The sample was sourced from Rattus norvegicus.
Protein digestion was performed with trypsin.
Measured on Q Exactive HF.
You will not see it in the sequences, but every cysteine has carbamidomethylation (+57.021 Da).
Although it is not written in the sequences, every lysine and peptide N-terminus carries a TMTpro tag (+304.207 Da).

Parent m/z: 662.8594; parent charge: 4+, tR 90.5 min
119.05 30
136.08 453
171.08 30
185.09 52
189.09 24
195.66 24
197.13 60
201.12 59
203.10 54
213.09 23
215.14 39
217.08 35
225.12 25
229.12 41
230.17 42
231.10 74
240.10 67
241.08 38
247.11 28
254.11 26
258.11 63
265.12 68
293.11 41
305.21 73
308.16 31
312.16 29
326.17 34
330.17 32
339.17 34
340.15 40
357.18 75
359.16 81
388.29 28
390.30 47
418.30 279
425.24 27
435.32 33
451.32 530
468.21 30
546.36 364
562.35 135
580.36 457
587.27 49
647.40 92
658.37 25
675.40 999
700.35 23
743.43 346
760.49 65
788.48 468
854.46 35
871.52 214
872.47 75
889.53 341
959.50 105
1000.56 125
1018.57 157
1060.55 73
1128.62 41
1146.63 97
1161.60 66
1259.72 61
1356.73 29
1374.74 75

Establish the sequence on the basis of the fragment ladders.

Precursor at m/z 662.8594 and 4+, hence neutral mass 2647.408 Da.

y ions, from the C-terminus, starting at water plus a proton (19.018):
y1 451.32: +432.30 = K(+304.21)
y2 580.36: +129.04 = E
y3 743.43: +163.07 = Y
y4 872.47: +129.04 = E
y5 959.50: +87.03 = S
y6 1060.55: +101.05 = T
y7 1161.60: +101.05 = T
The last y ion falls 1486.82 short of MH+, which corresponds to a gap of unknown composition

The b ions, taken from the N-terminus, build up from a proton (1.007):
b1 418.30: +417.29 = L/I with the terminal +304.21
b2 546.36: +128.06 = Q
b3 675.40: +129.04 = E
b4 788.48: +113.08 = L/I
b5 889.53: +101.05 = T
b6 1018.57: +129.04 = E
b7 1146.63: +128.06 = Q
b8 1259.72: +113.09 = L/I
b9 1374.74: +115.02 = D

Between the cleavages of b 1374.74 and y 1161.60, by the precursor mass: 113.08 = L/I

The matched peptide reads IQEITEQLDITTSEYEK and has a calculated mass of 2647.409 Da. Note that the steps do not separate L from I.

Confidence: almost certain
Fragment annotation: imm(Y) (136.08) | int. TS-18 (171.08) | int. TT-18 (185.09) | int. TS (189.09) | int. IT-18 (197.13) | int. LD-28 (201.12) | int. TT (203.10) | int. TE-18 (213.09) | int. IT (215.14) | int. SE (217.08) | int. LD (229.12) | int. TE (231.10) | int. QE-18 (240.10) | int. QE (258.11) | int. EY-28 (265.12) | int. EY (293.11) | intact tag (305.21) | int. DIT-18 (312.16) | int. DIT (330.17) | int. QLD (357.18) | int. TEQ (359.16) | a1 (390.30) | b1 (418.30) | y1 (451.32) | b2 (546.36) | y2-18 (562.35) | y2 (580.36) | a3 (647.40) | b3-17 (658.37) | b3 (675.40) | y3 (743.43) | a4 (760.49) | b4 (788.48) | y4-18 (854.46) | b5-18 (871.52) | y4 (872.47) | b5 (889.53) | y5 (959.50) | b6-18 (1000.56) | b6 (1018.57) | y6 (1060.55) | b7-18 (1128.62) | b7 (1146.63) | y7 (1161.60) | b8 (1259.72) | b9-18 (1356.73) | b9 (1374.74)